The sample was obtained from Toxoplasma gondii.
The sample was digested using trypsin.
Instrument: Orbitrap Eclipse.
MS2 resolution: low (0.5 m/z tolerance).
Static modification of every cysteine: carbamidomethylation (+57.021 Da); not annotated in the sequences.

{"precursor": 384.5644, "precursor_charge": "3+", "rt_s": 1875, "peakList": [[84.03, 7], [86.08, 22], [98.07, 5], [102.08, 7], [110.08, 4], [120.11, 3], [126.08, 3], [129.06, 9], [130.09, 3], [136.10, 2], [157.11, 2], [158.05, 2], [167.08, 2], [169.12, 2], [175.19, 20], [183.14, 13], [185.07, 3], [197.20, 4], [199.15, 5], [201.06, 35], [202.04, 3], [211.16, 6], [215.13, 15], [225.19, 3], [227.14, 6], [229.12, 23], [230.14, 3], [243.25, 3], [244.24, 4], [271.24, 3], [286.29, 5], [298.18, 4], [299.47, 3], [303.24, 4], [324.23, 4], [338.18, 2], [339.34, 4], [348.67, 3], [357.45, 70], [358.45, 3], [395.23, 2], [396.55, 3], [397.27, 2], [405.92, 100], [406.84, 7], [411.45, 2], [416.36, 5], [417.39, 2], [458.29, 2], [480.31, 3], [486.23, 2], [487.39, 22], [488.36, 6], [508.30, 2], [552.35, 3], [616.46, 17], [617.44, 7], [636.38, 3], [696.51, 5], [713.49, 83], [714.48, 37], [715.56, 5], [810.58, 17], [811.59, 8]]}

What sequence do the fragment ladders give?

Since the precursor at m/z 384.5644 has charge 3+, its neutral mass is 1150.671 Da.

The y ions, taken from the C-terminus, build up from water plus a proton (19.018):
y1 175.19: +156.17 = R
y2 303.24: +128.05 = K/Q
y3 416.36: +113.12 = L/I
y4 487.39: +71.03 = A
y5 616.46: +129.07 = E
y6 713.49: +97.03 = P
y7 810.58: +97.09 = P
MH+ exceeds the last y ion by 341.10, corresponding to a gap (residues unknown)

Putting the steps together: (341.10 Da)PPEAL(K/Q)R. This is not a full sequence. Read L as L or I.

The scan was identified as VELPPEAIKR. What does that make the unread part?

341.10 = VEL (calculated 341.195)
Calculated mass 1150.671 Da; observed 1150.671 Da.

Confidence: high
Fragment annotation: 175.19 = y_1 +R, 303.24 = y_2 +K, 416.36 = y_3 +I, 487.39 = y_4 +A, 616.46 = y_5 +E, 713.49 = y_6 +P, 357.45 = y_6^2, 810.58 = y_7 +P, 405.92 = y_7^2, 229.12 = b_2 +VE, 286.29 = y_2-NH3, 211.16 = b_2-H2O, 201.06 = a_2, 86.08 = imm. L/I, 488.36 = y_4+i, 617.44 = y_5+i, 714.48 = y_6+i, 811.59 = y_7+i